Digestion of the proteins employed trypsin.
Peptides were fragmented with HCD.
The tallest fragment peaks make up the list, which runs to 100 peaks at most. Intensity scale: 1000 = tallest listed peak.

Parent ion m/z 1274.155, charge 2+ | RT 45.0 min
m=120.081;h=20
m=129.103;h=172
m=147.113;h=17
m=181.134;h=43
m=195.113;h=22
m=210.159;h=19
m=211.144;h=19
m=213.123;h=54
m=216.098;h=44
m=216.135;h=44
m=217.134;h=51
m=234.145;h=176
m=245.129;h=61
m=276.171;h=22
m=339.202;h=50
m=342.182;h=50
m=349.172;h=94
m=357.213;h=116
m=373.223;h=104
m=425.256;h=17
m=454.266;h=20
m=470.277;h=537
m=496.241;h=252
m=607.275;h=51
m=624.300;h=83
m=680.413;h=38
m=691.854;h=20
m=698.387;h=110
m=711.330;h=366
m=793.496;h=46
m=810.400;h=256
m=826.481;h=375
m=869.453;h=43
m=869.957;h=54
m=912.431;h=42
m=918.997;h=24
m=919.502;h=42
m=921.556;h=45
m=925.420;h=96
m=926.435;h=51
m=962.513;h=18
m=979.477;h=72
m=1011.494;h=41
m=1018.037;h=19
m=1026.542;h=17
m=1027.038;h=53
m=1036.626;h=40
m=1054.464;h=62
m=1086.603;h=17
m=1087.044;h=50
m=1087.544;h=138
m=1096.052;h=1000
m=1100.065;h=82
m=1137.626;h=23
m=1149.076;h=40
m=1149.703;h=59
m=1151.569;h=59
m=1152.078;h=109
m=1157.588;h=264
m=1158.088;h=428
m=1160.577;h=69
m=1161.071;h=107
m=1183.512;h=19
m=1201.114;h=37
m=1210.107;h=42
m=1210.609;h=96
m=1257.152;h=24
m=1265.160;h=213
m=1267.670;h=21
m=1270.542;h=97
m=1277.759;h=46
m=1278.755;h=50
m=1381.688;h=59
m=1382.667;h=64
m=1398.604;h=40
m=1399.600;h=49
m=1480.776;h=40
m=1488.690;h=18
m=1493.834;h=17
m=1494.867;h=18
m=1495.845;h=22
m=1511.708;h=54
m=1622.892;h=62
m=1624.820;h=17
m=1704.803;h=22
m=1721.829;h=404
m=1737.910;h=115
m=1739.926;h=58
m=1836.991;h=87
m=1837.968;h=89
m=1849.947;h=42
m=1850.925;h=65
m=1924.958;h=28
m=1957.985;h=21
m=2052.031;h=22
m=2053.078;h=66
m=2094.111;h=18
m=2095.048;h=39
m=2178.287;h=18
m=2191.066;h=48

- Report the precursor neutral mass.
  Using (m/z − 1.00728) × 2, the mass is 2546.295 Da.

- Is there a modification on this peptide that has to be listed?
  Negative.

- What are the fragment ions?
  147.113 → y1 +K
234.145 → y2 +S
349.172 → y3 +D
496.241 → y4 +F
624.300 → y5 +Q
711.330 → y6 +S
810.400 → y7 +V
925.420 → y8 +D
1054.464 → y9 +E
1183.512 → y10 +E
1270.542 → y11 +S
1398.604 → y12 +Q
1511.708 → y13 +L
1721.829 → y15 +PL
1849.947 → y16 +K
2191.066 → y19 +PPF
1096.052 → y19^2+
1160.577 → y20^2+ +E
1210.107 → y21^2+ +V
357.213 → b3 +KVE
454.266 → b4 +P
698.387 → b6 +PF
826.481 → b7 +K
1036.626 → b9 +PL
1149.703 → b10 +L
1277.759 → b11 +Q
1493.834 → b13 +SE
1622.892 → b14 +E
1737.910 → b15 +D
869.453 → b15^2+
1836.991 → b16 +V
918.997 → b16^2+
962.513 → b17^2+ +S
1026.542 → b18^2+ +Q
1100.065 → b19^2+ +F
1157.588 → b20^2+ +D
1201.114 → b21^2+ +S
129.103 → y1-18
216.135 → y2-18
607.275 → y5-17
1704.803 → y15-17
1087.044 → y19-18^2+
1087.544 → y19-17^2+
1151.569 → y20-18^2+
210.159 → b2-18
211.144 → b2-17
339.202 → b3-18
1018.037 → b18-17^2+
1149.076 → b20-17^2+
1265.160 → precursor-18^2+
195.113 → PP internal
216.098 → QS internal
217.134 → PF-28 internal
245.129 → PF internal
276.171 → FK internal
342.182 → PPF internal
373.223 → PFK internal
470.277 → PPFK internal
680.413 → PPFKPL internal
120.081 → immonium F
869.957 → b15^2+ isotope
919.502 → b16^2+ isotope
1152.078 → y20-18^2+ isotope
1158.088 → b20^2+ isotope
1161.071 → y20^2+ isotope
1210.609 → y21^2+ isotope
1278.755 → b11 isotope
1399.600 → y12 isotope

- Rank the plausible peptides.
  1) KVEPPFKPLLQSEEDVSQFDSK, probability 99%

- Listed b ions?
  b3, b4, b6, b7, b9, b10, b11, b13, b14, b15, b16, b17, b18, b19, b20 and b21.

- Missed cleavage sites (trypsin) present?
  The number of missed sites is 1: after K1.